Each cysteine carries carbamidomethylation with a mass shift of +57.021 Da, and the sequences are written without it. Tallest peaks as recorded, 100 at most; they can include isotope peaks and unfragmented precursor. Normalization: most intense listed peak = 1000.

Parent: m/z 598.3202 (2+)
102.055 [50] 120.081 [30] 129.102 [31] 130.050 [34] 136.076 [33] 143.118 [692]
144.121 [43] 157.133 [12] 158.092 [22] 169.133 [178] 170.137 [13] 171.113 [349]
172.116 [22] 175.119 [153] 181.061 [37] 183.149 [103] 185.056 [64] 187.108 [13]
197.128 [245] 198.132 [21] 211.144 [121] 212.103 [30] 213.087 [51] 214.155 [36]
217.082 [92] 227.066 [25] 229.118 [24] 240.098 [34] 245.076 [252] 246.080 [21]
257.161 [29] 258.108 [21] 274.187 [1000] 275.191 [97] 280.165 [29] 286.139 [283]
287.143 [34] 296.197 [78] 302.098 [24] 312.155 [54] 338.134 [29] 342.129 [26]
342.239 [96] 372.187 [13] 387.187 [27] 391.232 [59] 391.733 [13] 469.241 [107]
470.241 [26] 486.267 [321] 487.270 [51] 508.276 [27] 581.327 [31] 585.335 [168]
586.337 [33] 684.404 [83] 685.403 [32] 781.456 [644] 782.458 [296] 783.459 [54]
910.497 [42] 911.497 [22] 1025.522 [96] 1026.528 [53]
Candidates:
1) GIDEPVVPDVR	near certain
Mass error: +1.2 ppm | Bonds covered: 8 of 10 | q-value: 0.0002 | Protein: Photosystem II reaction center Psb28 protein (psb28, Q31ML0) | Protein's organism: Synechococcus elongatus | Precursor neutral mass: 1194.626 Da
Fragment ions:
mz,ion
274.187,y2
143.118,a2
781.456,y7
171.113,b2
486.267,y4
782.458,y7 M+1
286.139,b3
245.076,internal-DE
197.128,internal-PV
169.133,internal-PV-CO
585.335,y5
175.119,y1
469.241,y4-NH3
275.191,y2 M+1
1025.522,y9
217.082,internal-DE-CO
684.404,y6
296.197,internal-PVV
391.232,y7++
783.459,y7 M+2
312.155,internal-VPD
1026.528,y9 M+1
213.087,internal-PD
487.270,y4 M+1
102.055,immonium E
144.121,a2 M+1
910.497,y8
287.143,b3 M+1
586.337,y5 M+1
685.403,y6 M+1
257.161,y2-NH3
508.276,internal-PVVPD
342.129,internal-DEP
470.241,y4-NH3 M+1
227.066,internal-DE-H2O
229.118,internal-ID
158.092,y1-NH3
172.116,b2 M+1
911.497,y8 M+1
246.080,internal-DE M+1
198.132,internal-PV M+1
391.733,y7++ M+1
170.137,internal-PV-CO M+1
372.187,y3-NH3

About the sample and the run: The sample was sourced from Synechococcus elongatus PCC 7942 = FACHB-805. Experimental condition: strain: PCC 7942; material: isolated thylakoid membranes; genotype: wild type; medium: BG11; treatment: growth light (40 µmol photons m-2 s-1); time: 14 days. Enzyme: trypsin. Source instrument: Q Exactive.